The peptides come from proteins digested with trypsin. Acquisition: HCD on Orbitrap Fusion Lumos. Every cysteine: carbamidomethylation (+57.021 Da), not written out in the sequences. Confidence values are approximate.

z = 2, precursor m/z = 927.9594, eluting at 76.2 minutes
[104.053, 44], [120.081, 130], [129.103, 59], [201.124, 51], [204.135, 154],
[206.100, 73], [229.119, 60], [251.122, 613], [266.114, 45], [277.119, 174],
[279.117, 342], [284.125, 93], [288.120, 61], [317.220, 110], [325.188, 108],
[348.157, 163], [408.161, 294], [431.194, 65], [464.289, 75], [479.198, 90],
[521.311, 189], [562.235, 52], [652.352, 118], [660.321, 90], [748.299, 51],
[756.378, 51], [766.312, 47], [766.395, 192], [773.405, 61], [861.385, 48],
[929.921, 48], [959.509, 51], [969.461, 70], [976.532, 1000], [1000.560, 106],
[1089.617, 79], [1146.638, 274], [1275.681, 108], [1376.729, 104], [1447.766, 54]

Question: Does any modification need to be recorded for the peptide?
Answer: No, nothing to report.

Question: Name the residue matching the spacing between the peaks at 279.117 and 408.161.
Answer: Taking the difference yields 129.044, in agreement with glutamate (E), residue mass 129.043.

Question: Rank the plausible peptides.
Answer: MFEATEGLPINMGFLGK
Probability: 99%

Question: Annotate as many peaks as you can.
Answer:
mz,ion
204.135,y2 +GK
317.220,y3 +L
464.289,y4 +F
521.311,y5 +G
652.352,y6 +M
766.395,y7 +N
976.532,y9 +PI
1089.617,y10 +L
1146.638,y11 +G
1275.681,y12 +E
1376.729,y13 +T
1447.766,y14 +A
279.117,b2 +MF
408.161,b3 +E
479.198,b4 +A
766.312,b7 +TEG
129.103,y1-18
959.509,y9-17
562.235,b5-18
748.299,b7-18
861.385,b8-18
251.122,a2
277.119,internal-FE
288.120,internal-TEG
325.188,internal-PIN
348.157,internal-FEA
660.321,internal-PINMGF
104.053,immonium M
120.081,immonium F

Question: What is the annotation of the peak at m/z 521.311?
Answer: The m/z 521.311 peak is y5, meaning the last 5 residues (GFLGK), charge 1+.

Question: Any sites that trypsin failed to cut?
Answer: None present.